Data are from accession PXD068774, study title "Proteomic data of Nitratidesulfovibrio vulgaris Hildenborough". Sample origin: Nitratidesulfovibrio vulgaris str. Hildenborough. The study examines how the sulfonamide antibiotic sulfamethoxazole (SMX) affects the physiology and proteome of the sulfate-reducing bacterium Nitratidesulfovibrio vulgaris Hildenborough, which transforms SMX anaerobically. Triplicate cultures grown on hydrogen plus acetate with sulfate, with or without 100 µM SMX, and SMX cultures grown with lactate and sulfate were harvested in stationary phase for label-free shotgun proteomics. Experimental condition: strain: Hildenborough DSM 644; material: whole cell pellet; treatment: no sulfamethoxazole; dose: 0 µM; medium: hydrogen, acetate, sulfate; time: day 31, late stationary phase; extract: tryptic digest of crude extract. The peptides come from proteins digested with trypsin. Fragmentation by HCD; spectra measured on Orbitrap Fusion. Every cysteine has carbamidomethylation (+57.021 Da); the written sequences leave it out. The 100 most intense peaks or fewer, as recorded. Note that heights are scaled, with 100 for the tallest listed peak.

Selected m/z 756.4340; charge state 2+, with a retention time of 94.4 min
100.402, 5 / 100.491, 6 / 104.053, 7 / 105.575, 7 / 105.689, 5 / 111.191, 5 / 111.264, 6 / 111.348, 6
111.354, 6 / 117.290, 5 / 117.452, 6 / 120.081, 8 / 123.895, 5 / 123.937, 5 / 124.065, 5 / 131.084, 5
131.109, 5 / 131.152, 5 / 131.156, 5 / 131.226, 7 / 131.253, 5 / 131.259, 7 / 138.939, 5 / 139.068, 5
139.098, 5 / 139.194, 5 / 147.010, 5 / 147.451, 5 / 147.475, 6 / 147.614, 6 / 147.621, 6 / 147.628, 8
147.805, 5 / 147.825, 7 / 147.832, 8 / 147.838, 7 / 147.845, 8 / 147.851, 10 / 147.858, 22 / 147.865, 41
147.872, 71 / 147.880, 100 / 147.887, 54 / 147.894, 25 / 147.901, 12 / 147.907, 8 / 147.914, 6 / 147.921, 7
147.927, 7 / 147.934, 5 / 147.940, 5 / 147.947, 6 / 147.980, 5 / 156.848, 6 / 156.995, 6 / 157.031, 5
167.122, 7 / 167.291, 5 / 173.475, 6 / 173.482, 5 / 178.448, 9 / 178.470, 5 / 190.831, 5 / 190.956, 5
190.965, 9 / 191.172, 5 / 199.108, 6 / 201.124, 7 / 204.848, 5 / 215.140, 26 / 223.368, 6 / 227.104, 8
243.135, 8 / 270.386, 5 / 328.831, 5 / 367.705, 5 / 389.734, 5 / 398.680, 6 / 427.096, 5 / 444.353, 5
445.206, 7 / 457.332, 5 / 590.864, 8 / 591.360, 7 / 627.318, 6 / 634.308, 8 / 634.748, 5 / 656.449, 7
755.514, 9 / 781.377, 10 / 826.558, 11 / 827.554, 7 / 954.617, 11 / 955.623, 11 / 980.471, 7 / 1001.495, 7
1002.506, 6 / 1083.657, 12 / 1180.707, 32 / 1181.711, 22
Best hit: ISMPEQAVVLLGVR
Conf.: 0.90
Modifications: none
Protein: Response regulator (DVU_0330, Q72F84)
Order not fixed by the main ion series: I1-S2, A7-V8, V9-R14
Peak identities:
* 104.053 = immonium M
* 201.124 = b2
* 590.864 = y11^2
* 591.360 = y11^2 isotope
* 656.449 = y6
* 826.558 = y8
* 827.554 = y8 isotope
* 954.617 = y9
* 955.623 = y9 isotope
* 1083.657 = y10
* 1180.707 = y11
* 1181.711 = y11 isotope